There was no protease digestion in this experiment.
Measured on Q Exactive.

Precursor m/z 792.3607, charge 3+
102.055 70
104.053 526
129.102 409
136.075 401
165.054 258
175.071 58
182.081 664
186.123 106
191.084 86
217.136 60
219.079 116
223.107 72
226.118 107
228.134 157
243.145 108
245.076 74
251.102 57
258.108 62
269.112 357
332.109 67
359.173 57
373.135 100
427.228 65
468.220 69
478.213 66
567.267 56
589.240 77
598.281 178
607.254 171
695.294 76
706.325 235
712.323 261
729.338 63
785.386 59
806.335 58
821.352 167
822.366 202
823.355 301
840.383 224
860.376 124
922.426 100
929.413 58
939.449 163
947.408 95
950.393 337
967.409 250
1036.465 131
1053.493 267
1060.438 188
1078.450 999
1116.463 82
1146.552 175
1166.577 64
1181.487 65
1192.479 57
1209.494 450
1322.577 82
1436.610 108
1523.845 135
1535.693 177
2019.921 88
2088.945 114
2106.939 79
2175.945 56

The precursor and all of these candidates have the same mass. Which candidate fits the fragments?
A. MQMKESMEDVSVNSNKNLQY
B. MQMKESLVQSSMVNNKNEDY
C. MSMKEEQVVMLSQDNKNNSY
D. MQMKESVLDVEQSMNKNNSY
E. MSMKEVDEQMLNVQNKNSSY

Option: E; peptide: MSMKEVDEQMLNVQNKNSSY. The b and y ion matches total 3 for A, 2 for B, 6 for C, 3 for D and 21 for E.

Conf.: 0.99
Peaks accounted for:
* 102.055 = Imm-E
* 104.053 = Imm-M
* 136.075 = Imm-Y
* 175.071 = SS internal
* 182.081 = y1
* 191.084 = a2
* 219.079 = b2
* 228.134 = LN internal
* 243.145 = NK internal
* 245.076 = DE internal
* 251.102 = y2-H2O
* 258.108 = EQ internal
* 269.112 = y2
* 332.109 = b3-H2O
* 359.173 = MLN internal
* 373.135 = DEQ internal
* 478.213 = b4
* 589.240 = b5-H2O
* 598.281 = y5
* 607.254 = b5
* 695.294 = y6-NH3
* 706.325 = b6
* 712.323 = y6
* 821.352 = b7
* 822.366 = y7-H2O
* 823.355 = y7-NH3
* 840.383 = y7
* 922.426 = y8-NH3
* 939.449 = y8
* 950.393 = b8
* 1036.465 = y9-NH3
* 1053.493 = y9
* 1060.438 = b9-H2O
* 1078.450 = b9
* 1166.577 = y10
* 1209.494 = b10
* 1322.577 = b11
* 1436.610 = b12
* 1535.693 = b13
* 2019.921 = b17
* 2088.945 = b18-H2O
* 2106.939 = b18